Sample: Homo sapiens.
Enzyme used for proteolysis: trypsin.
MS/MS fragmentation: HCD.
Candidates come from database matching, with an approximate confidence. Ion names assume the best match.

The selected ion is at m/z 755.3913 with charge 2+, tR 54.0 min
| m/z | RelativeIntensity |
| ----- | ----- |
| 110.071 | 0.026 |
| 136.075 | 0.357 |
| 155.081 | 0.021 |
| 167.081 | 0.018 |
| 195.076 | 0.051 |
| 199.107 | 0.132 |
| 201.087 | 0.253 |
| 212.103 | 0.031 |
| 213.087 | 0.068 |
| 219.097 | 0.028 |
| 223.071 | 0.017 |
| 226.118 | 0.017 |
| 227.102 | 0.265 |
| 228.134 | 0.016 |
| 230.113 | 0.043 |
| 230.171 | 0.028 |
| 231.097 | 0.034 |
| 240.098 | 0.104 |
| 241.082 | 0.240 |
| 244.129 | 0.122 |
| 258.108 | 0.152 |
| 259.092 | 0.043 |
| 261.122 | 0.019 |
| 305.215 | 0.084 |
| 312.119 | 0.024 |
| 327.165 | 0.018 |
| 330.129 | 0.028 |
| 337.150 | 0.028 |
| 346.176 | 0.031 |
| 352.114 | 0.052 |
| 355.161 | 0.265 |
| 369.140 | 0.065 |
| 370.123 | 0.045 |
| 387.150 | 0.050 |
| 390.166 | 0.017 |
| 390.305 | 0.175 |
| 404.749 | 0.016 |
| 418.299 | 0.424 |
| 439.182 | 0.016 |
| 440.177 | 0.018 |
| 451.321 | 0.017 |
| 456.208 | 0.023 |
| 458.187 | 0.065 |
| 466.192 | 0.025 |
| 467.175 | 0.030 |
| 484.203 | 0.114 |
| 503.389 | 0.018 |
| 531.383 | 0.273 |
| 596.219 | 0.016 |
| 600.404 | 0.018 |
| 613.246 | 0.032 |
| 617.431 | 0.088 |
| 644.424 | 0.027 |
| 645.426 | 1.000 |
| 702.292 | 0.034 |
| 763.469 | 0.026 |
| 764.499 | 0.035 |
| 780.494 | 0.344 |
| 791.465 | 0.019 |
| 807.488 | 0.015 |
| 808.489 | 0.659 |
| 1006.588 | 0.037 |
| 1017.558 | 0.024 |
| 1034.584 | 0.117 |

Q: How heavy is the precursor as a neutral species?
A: 1508.768 Da, which is the difference m/z − 1.00728 multiplied by 2.

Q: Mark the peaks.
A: 219.097: y2; 702.292: y6; 418.299: b1; 531.383: b2; 645.426: b3; 808.489: b4; 1034.584: b6; 201.087: y2-H2O; 330.129: y3-H2O; 458.187: y4-H2O; 791.465: b4-NH3; 1017.558: b6-NH3; 390.305: a1; 503.389: a2; 617.431: a3; 780.494: a4; 1006.588: a6; 199.107: int. PE-CO; 227.102: int. PE; 228.134: int. LN; 230.113: int. EQ-CO; 231.097: int. EE-CO; 240.098: int. EQ-H2O; 241.082: int. EE-H2O; 258.108: int. EQ; 259.092: int. EE; 261.122: int. YP; 337.150: int. PEQ-H2O; 355.161: int. PEQ; 369.140: int. EQE-H2O; 387.150: int. EQE; 390.166: int. YPE; 484.203: int. PEQE; 613.246: int. PEQEE; 136.075: Y immonium; 305.215: whole tag

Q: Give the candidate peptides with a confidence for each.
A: (tmtpro)-ILNYPEQEEA, probability 99%

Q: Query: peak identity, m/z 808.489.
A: m/z 808.489: b4, the first 4 residues (ILNY), charge 1+.

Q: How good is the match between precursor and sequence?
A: The m/z should be 755.3914 in theory, so the error is -0.2 ppm.

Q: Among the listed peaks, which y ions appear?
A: y2 and y6.

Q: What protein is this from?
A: E3 ubiquitin-protein ligase MARCHF5 (MARCHF5, Q9NX47), residues 269 to 278.